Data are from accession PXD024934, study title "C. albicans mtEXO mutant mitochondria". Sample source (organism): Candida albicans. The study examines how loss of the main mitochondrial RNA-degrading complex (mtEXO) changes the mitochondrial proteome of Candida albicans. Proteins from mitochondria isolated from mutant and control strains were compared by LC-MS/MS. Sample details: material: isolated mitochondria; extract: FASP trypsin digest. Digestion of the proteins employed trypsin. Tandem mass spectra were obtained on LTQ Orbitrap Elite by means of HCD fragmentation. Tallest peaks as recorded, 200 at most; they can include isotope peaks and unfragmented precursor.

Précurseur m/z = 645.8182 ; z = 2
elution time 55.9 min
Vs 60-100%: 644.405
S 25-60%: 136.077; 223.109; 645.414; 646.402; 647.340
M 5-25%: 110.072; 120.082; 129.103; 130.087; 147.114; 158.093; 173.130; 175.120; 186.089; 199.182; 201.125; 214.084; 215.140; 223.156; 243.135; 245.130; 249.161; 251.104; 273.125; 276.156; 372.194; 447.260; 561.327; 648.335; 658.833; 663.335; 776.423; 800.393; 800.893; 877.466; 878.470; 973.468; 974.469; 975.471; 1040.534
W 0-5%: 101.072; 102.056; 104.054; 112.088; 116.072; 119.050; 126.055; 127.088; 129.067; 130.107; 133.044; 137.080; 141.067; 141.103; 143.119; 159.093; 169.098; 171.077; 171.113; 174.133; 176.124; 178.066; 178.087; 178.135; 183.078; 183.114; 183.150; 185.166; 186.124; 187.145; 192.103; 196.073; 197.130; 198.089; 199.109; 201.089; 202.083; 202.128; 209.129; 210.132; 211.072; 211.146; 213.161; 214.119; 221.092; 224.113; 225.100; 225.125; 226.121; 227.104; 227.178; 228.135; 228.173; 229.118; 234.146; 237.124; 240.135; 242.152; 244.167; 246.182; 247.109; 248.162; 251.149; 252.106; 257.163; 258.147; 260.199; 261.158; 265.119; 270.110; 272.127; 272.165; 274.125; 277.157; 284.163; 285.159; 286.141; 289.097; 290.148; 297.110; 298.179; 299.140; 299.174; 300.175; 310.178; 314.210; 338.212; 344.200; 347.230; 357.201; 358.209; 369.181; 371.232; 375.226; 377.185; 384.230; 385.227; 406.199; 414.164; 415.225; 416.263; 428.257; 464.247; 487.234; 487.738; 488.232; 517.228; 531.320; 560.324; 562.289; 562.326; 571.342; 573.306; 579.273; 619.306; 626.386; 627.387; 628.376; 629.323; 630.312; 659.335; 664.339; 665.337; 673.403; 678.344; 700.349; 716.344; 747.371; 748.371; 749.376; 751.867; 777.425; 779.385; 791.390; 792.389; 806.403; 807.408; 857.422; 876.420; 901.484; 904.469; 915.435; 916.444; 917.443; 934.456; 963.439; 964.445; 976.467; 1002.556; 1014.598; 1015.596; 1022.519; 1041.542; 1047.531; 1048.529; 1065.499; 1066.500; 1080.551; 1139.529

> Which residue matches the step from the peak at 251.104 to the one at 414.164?
Observed 163.060, residue mass 163.063, matched to tyrosine (Y).

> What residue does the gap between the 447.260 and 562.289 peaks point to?
Gap of 115.029 observed, consistent with residue mass 115.027 for aspartate (D).

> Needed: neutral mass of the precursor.
First m/z − 1.00728, then × 2: 1289.622 Da.

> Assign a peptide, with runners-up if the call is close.
SYYTLTDSNVK
Estimated confidence: confident, 99%

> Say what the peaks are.
y1 = 147.11; y2 = 246.18; y4 = 447.26; y5 = 562.29; y6 = 663.34; y7 = 776.42; y8 = 877.47; y9 = 1040.53; b2 = 251.10; b3 = 414.16; y1-H2O = 129.10; y1-NH3 = 130.09; y2-H2O = 228.17; y9-H2O = 1022.52; a2 = 223.11; immonium Y = 136.08; y1-H2O+i = 130.11; immonium Y+i = 137.08; a2+i = 224.11; b2+i = 252.11; y6+i = 664.34; y6+2i = 665.34; y7+i = 777.43; y8+i = 878.47; y9+i = 1041.54
Likely interfering peptide: LLGGGSSFSAGGPGK [z=2] - b2 = 227.18; y4 = 358.21; y7 = 573.31; y9 = 807.41; y13 = 1065.50